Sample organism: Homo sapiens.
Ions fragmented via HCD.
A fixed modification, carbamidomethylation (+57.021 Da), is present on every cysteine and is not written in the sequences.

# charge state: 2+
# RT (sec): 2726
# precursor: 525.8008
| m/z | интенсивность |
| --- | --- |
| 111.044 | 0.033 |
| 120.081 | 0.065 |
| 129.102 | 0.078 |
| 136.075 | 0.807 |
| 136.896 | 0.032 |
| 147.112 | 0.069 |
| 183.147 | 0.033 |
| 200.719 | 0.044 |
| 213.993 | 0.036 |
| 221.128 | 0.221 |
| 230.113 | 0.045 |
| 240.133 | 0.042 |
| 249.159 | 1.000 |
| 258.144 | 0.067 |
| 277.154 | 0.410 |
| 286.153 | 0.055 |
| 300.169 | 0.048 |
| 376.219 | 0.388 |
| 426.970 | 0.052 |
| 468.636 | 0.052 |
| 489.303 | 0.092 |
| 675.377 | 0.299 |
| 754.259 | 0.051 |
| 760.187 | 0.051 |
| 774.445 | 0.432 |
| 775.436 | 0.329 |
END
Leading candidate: YLVWLTQK [confident]
PTMs: none
Elemental formula: C52H79N11O12
Calculated mass: 1049.5910 Da
Source protein: Phosphatidylinositol 3-kinase regulatory subunit beta (PIK3R2, O00459)
Protein positions: 577-584
Annotation: {"y1-H2O": 129.102, "immonium Y": 136.075, "y1": 147.112, "internal-TQ": 230.113, "a2": 249.159, "y2-NH3": 258.144, "b2": 277.154, "internal-VW": 286.153, "internal-WL": 300.169, "b3": 376.219, "y4": 489.303, "b5": 675.377, "y6": 774.445}